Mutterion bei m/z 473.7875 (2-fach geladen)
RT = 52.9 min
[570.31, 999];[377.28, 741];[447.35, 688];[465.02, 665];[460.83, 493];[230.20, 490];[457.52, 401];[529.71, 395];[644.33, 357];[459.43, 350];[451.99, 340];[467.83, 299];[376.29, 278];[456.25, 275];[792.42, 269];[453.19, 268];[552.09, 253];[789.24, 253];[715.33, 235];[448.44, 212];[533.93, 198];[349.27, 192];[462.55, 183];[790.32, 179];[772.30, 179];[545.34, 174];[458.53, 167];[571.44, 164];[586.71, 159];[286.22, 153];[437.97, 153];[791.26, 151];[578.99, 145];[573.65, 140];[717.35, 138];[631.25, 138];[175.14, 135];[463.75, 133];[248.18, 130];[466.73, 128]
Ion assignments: 570.31 = y6+; 377.28 = b1+; 465.02 = p-H2O++; 644.33 = b4+; 456.25 = b2-H2O+; 715.33 = b5+; 349.27 = a1+; 772.30 = b6+; 545.34 = b3+; 571.44 = y6+ isotope; 175.14 = y1+
Candidate: [TMT6plex]-FPAVAGR, 95%
Elemental formula: C41[13C]4H72N11[15N]O10
Calculated mass: 945.5599 Da
Precursor mass error: +0.6 ppm
Matched intensity: 36%
Backbone bonds with an ion: 5 of 6
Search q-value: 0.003
From protein: Probable ATP-dependent RNA helicase DHX40 (DHX40, Q8IX18)
Neutral mass: 945.560 Da
Residues whose order the peaks leave open: P2-A3

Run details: In terms of species, the sample is from Homo sapiens. Conditions of this sample: run type: fraction series; material: hiPSC-derived pancreatic endocrine cells and adult pancreatic islets (mixed in TMT pool); extract: basic pH reversed-phase peptide fraction. enzyme=trypsin. The spectra come from Orbitrap Fusion, and fragmentation was by CID. MS2 resolution: low (0.5 m/z tolerance).